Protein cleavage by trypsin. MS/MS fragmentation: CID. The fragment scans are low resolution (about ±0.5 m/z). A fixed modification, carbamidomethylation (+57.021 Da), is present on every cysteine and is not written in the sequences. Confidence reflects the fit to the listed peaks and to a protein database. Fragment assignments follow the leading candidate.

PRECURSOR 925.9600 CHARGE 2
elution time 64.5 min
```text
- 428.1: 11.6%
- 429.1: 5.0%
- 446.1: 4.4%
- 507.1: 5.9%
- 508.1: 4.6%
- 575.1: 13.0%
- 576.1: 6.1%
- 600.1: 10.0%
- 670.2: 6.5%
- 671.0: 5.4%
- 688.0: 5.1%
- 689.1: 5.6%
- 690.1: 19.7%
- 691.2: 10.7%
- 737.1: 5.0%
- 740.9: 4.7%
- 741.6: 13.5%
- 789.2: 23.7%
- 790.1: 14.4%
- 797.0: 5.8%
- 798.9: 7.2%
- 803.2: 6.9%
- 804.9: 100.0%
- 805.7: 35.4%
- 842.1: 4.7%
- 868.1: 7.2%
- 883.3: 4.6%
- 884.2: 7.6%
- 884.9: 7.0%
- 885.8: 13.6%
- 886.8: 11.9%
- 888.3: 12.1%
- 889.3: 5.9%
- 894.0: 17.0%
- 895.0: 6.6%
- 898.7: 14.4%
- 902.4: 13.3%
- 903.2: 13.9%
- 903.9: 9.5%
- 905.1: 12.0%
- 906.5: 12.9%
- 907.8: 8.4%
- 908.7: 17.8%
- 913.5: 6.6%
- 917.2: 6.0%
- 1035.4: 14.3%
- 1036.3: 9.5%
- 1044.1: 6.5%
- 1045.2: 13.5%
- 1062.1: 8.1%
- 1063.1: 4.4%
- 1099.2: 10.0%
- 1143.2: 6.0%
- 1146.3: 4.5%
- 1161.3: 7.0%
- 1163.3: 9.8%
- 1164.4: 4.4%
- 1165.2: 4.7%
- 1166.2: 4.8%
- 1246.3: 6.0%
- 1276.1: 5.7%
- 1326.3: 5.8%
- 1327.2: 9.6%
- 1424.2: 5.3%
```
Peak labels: 428.1 (y4); 507.1 (b5-H2O); 575.1 (y5); 576.1 (y5 iso1); 670.2 (b6-H2O); 688.0 (b6); 690.1 (y6); 691.2 (y6 iso1); 789.2 (y7); 790.1 (y7 iso1); 804.9 (y14++); 888.3 (y8); 889.3 (y8 iso1); 1035.4 (y9); 1036.3 (y9 iso1); 1045.2 (b9-NH3); 1062.1 (b9); 1063.1 (b9 iso1); 1146.3 (y10-NH3); 1161.3 (b10); 1163.3 (y10); 1164.4 (y10 iso1)
Proposed sequence: ELPNAYQFVVDM(+15.99)PGVR, 95%
Modifications: oxidation on M12
Mass error: +1.2 ppm
Intensity explained: 45%
Bonds covered: 8 of 15
Neutral mass: 1849.905 Da
Residues whose order the peaks leave open: E1-L2, P3-Y6, P13-R16